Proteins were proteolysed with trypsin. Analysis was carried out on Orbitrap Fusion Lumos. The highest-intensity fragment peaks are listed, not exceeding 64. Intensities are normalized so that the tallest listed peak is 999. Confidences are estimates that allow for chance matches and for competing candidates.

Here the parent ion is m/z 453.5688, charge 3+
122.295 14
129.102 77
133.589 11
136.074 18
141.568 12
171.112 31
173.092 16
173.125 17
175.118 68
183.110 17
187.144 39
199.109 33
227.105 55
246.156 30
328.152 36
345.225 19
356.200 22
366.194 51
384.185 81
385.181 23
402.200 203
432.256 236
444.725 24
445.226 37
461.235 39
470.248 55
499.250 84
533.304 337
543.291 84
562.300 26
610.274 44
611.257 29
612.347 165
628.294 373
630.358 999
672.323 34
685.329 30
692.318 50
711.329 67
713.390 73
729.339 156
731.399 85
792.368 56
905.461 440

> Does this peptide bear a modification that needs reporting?
No, none.

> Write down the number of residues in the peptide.
13 residues in total.

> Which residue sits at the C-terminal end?
R (arginine).

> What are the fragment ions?
171.112: internal-VA
175.118: y1
183.110: b2-NH3
199.109: internal-TP
227.105: internal-PE
246.156: y2
328.152: internal-PET
345.225: y3
384.185: b4-H2O
402.200: b4
432.256: y4
470.248: y9-H2O++
499.250: b5
533.304: y5
610.274: b6-H2O
612.347: y6-H2O
628.294: b6
630.358: y6
711.329: b7-H2O
713.390: y7-H2O
729.339: b7
731.399: y7

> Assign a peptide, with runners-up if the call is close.
KASDPETPTSVAR
Confidence: 99%

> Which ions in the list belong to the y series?
y1, y2, y3, y4, y5, y6 and y7.